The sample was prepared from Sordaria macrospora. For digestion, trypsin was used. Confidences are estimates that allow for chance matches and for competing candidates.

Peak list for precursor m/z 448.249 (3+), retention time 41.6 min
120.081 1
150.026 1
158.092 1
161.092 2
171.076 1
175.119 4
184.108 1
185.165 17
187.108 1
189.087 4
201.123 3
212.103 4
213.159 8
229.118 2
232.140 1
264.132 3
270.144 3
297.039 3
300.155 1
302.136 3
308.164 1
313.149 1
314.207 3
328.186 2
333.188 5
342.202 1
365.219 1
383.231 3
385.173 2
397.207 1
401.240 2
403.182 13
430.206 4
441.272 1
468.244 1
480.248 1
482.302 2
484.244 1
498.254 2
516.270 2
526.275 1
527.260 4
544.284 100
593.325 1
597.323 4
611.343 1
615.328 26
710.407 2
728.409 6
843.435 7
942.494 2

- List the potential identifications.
  #1 LVTSVDIAPNTGR [confident, 99%]

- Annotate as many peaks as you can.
  y1: 175.119
y2: 232.140
y3: 333.188
y5: 544.284
y6(2+): 308.164
y8: 843.435
y9: 942.494
b2: 213.159
b3: 314.207
b4: 401.240
b6: 615.328
b7: 728.409
y1-NH3: 158.092
y4-NH3: 430.206
y5-H2O: 526.275
y5-NH3: 527.260
y5-NH3(2+): 264.132
b4-H2O: 383.231
b5-H2O: 482.302
b6-H2O: 597.323
b7-H2O: 710.407
a2: 185.165
int(TS-CO): 161.092
int(TS-H2O): 171.076
int(PN-CO): 184.108
int(SV): 187.108
int(TS): 189.087
int(VT): 201.123
int(PN): 212.103
int(DI): 229.118
int(DIA): 300.155
int(SVD): 302.136
int(PNT): 313.149
int(VDI): 328.186
int(DIAP): 397.207
int(TSVD): 403.182

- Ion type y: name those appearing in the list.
  y1, y2, y3, y5, y6, y8 and y9.